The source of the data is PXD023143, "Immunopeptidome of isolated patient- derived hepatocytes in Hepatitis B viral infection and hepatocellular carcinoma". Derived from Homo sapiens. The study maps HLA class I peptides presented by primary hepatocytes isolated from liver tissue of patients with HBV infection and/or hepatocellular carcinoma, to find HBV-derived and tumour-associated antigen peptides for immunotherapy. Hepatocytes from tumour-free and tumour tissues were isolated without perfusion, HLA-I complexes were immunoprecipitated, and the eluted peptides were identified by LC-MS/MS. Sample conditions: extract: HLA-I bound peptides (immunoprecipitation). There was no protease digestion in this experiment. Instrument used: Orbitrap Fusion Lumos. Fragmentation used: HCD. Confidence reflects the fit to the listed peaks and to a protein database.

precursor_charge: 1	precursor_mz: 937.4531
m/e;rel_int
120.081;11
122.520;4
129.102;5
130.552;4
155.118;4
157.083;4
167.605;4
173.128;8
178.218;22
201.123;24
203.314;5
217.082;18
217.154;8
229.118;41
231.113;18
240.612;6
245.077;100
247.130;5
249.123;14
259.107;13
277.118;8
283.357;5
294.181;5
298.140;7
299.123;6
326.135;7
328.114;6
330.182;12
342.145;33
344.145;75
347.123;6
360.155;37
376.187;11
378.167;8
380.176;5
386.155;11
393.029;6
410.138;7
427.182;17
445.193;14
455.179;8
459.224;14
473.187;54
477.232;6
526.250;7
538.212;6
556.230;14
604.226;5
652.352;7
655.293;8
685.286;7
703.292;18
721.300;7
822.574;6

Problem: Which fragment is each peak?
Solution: 217.154 [y2 +VV] | 245.077 [b2 +DE] | 344.145 [b3 +V] | 473.187 [b4 +E] | 721.300 [b6 +FT] | 455.179 [b4-H2O] | 703.292 [b6-H2O] | 217.082 [a2] | 445.193 [a4] | 360.155 [internal EFT-H2O] | 376.187 [internal VEF] | 378.167 [internal EFT] | 477.232 [internal VEFT] | 120.081 [imm. F]

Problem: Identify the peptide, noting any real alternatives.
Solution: DEVEFTVV, 0.98